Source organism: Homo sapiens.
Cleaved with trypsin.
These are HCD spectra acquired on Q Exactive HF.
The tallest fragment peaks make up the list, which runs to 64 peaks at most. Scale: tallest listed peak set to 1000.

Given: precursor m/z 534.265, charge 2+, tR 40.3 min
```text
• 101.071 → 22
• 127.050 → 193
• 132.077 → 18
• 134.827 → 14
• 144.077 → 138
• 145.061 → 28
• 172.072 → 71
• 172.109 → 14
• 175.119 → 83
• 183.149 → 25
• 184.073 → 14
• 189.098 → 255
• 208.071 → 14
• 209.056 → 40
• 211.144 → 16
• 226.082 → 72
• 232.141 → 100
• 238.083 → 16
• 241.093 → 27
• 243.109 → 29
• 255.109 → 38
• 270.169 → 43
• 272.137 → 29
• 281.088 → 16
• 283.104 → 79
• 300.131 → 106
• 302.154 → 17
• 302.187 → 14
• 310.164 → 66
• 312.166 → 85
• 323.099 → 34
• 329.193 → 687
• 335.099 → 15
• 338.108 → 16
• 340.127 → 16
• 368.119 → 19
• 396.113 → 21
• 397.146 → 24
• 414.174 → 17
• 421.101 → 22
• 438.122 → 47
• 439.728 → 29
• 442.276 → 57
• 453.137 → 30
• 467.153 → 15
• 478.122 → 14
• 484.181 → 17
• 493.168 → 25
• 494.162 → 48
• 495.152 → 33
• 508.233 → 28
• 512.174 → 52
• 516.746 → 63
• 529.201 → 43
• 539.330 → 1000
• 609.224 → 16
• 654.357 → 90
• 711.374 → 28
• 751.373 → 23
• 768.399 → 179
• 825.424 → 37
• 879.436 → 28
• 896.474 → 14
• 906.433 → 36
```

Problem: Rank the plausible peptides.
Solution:
1. (cam)-NQNDPLPGR - high, 90%

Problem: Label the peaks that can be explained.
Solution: 175.119 (y1); 232.141 (y2); 329.193 (y3); 442.276 (y4); 539.330 (y5); 270.169 (y5^2); 654.357 (y6); 768.399 (y7); 172.072 (b1); 300.131 (b2); 414.174 (b3); 529.201 (b4); 312.166 (y3-17); 751.373 (y7-17); 879.436 (y8-17); 439.728 (y8-18^2); 283.104 (b2-17); 397.146 (b3-17); 512.174 (b4-17); 609.224 (b5-17); 144.077 (a1); 272.137 (a2); 183.149 (int. PL-28); 211.144 (int. PL); 243.109 (int. QN); 101.071 (immonium Q)

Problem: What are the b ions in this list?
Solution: b1, b2, b3 and b4.

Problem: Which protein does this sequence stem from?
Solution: Cold shock domain-containing protein E1 (CSDE1, O75534), residues 278 to 286.

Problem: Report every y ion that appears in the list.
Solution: y1, y2, y3, y4, y5, y6 and y7.

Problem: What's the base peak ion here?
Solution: m/z 539.330 = y5; the last 5 residues (PLPGR), charge 1+.